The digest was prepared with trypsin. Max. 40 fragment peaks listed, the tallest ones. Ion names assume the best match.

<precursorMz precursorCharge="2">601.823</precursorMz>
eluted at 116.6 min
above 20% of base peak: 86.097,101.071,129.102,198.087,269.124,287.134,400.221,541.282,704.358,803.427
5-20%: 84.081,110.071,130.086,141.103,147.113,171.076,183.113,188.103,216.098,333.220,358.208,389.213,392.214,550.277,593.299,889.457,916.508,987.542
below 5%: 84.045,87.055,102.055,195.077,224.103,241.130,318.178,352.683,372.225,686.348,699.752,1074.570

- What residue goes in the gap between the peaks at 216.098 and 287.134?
  Taking the difference yields 71.036, in agreement with alanine (A), residue mass 71.037.

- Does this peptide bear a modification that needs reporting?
  Yes, report carbamidomethylation on the N-terminus.

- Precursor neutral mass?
  That works out to 1201.631 Da: (m/z − 1.00728) × 2.

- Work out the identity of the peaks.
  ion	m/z
y1 +K	147.113
y4 +STG	392.214
y8	704.358
y8^2	352.683
y9 +V	803.427
y10 +I	916.508
y11 +A	987.542
y12 +S	1074.570
b2 +[Carbamidomethyl]-AS	216.098
b3 +A	287.134
b4 +I	400.221
y1-18	129.102
y1-17	130.086
y8-18	686.348
b2-18	198.087
b3-18	269.124
a1	101.071
a2	188.103
a4	372.225
immonium K-17	84.081
immonium L/I	86.097

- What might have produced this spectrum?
  [Carbamidomethyl]-ASAIVPSGASTGK (probable)

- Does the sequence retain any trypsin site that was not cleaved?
  There are none.

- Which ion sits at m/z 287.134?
  m/z: 287.134 | Ion: b3 | Description: the first 3 residues (ASA), charge 1+